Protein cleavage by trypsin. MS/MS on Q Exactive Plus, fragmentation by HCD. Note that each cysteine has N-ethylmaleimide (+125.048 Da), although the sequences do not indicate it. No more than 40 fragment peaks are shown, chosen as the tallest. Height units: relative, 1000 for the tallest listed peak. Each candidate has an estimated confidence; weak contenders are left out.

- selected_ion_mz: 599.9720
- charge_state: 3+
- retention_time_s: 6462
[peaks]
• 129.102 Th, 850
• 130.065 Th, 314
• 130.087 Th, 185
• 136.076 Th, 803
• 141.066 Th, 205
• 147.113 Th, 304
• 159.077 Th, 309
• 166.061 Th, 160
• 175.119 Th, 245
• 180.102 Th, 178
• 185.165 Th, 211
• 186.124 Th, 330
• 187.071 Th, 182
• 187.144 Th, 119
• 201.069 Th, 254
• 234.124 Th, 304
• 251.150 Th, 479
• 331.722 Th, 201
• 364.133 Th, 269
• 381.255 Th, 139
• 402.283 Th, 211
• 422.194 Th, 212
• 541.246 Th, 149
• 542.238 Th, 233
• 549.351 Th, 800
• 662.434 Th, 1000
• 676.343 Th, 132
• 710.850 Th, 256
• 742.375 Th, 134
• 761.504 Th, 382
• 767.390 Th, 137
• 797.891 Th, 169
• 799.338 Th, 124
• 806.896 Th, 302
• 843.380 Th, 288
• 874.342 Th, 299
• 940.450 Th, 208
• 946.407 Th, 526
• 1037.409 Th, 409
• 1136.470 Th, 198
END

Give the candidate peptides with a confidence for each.
GKEEDEEGYVLFVRK
Reliability: very high

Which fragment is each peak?
129.102	y1-H2O
130.087	y1-NH3
136.076	Y immonium
147.113	y1
159.077	int. EG-CO
186.124	b2
187.071	int. EG
331.722	y5 2+
381.255	y6 2+
402.283	y3
549.351	y4
662.434	y5
742.375	y12 2+
761.504	y6
797.891	y13-H2O 2+
806.896	y13 2+
874.342	b8
1037.409	b9
1136.470	b10

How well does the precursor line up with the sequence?
The error is -0.2 ppm, given a calculated m/z of 599.9721.

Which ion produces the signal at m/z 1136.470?
The peak at m/z 1136.470 comes from b10, that is, the first 10 residues (GKEEDEEGYV), charge 1+.